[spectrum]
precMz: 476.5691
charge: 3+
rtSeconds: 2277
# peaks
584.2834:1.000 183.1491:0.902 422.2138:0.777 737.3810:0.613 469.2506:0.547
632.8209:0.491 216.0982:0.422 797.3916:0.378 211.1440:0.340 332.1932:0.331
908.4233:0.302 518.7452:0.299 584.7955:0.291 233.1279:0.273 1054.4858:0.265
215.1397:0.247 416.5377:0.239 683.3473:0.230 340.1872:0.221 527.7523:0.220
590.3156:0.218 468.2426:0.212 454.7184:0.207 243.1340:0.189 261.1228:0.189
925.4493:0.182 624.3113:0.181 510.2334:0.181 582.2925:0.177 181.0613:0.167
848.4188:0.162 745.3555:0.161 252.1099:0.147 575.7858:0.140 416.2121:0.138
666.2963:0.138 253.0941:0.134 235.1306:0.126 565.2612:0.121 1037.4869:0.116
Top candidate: YPLEQNVDHNAK (prob. 99%)
PTMs: none; Chemical formula: C62H94N18O21; Precursor mass error: +1.0 ppm; Bond coverage: 9 of 11; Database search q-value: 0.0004; Source protein: (S)-3-amino-2-methylpropionate transaminase (BV898_17675, A0A9X6RMN6); Position in protein: 254-265; Protein's organism: Hypsibius exemplaris
Peaks accounted for: y5 = 584.2834, internal PL-CO = 183.1491, y11 3+ = 422.2138, y4 = 469.2506, y11 2+ = 632.8209, y7 = 797.3916, internal PL = 211.1440, y3 = 332.1932, y8-NH3 = 908.4233, y9-H2O 2+ = 518.7452, a2 = 233.1279, y9 = 1054.4858, internal LE-CO = 215.1397, y6 = 683.3473, internal PLE = 340.1872, y9 2+ = 527.7523, internal PLEQ = 468.2426, y8-NH3 2+ = 454.7184, internal LE = 243.1340, b2 = 261.1228, y8 = 925.4493, y11-NH3 2+ = 624.3113, internal PLEQN = 582.2925, b6 = 745.3555, internal HN = 252.1099, y10-NH3 2+ = 575.7858, internal DH = 253.0941, y4 2+ = 235.1306

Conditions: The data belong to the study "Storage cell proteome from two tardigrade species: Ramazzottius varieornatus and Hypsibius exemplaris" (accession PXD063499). Organisms in this study: Ramazzottius varieornatus and Hypsibius exemplaris. Sample details: material: storage cells; treatment: starved 48 h. The digesting enzyme was trypsin. Instrument and fragmentation method: Orbitrap Exploris 480, HCD.